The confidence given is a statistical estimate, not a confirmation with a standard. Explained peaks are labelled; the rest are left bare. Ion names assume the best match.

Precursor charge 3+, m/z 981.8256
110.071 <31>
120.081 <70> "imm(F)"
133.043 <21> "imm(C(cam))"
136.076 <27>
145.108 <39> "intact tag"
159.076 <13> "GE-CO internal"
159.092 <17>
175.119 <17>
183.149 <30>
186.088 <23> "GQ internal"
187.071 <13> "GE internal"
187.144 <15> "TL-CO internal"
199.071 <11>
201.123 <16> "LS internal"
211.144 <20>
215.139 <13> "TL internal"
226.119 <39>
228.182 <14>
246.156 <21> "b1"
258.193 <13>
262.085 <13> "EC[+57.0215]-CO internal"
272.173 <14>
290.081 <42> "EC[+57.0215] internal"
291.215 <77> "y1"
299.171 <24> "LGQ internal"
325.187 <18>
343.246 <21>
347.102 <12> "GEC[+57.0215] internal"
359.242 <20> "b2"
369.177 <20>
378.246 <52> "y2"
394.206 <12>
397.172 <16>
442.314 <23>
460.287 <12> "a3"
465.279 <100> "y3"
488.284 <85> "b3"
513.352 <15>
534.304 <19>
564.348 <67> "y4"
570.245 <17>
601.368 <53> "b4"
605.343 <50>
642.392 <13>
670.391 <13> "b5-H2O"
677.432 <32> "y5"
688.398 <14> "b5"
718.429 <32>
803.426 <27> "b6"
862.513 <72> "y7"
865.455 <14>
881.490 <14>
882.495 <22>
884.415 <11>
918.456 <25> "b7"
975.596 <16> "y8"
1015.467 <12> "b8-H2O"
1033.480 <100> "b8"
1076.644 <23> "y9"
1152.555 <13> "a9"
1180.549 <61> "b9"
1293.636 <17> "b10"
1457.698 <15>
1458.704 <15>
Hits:
  [+144.1021]-TIELSDDDFLGEC[+57.0215]EVTLGQIVSSK[+144.1021], probability 0.99
PTMs: an iTRAQ 4-plex tag on the N-terminus, carbamidomethylation on C13 and an iTRAQ 4-plex tag on K24
Calculated monoisotopic mass: 2942.4674 Da
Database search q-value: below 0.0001
Species: Mus musculus
Observed mass: 2942.455 Da
Stretches of unproven order: G11-V15, G18-Q19

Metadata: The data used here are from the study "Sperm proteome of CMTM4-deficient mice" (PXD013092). The analysed material came from Mus musculus. Sample details: material: sperm; itraq mix: Cmtm4 knockout and wild type. The proteins underwent trypsin digestion. Analysis was carried out on Q Exactive.